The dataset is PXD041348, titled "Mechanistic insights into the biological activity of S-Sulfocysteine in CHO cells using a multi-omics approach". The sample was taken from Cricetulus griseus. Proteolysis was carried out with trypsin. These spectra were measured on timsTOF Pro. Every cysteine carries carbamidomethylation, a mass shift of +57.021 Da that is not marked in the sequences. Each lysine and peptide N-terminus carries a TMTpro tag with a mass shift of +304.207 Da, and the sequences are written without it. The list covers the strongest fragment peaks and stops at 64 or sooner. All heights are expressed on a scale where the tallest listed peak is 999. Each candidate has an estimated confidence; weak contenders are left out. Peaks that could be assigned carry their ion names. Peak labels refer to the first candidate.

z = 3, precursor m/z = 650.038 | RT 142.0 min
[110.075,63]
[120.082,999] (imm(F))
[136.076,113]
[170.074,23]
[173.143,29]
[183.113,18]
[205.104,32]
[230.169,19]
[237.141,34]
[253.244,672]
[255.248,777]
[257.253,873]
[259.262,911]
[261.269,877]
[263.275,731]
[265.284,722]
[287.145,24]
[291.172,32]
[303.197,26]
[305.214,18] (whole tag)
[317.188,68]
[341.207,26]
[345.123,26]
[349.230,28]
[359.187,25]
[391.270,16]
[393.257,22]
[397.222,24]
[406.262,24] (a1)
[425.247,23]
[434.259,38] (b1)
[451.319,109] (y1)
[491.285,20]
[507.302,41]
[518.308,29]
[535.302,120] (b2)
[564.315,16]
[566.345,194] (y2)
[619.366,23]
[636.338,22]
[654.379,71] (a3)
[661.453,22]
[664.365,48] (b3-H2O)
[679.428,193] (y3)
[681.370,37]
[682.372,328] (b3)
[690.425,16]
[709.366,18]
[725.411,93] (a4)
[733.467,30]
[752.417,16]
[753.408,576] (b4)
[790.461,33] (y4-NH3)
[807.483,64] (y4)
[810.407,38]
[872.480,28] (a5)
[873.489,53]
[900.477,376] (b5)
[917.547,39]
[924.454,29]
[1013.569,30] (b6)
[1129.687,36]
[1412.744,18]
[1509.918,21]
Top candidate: ETFAFIQQLDK [99%]
Theoretical neutral mass: 1947.0963 Da
Bonds covered: 10 of 10
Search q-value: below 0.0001
Neutral mass: 1947.092 Da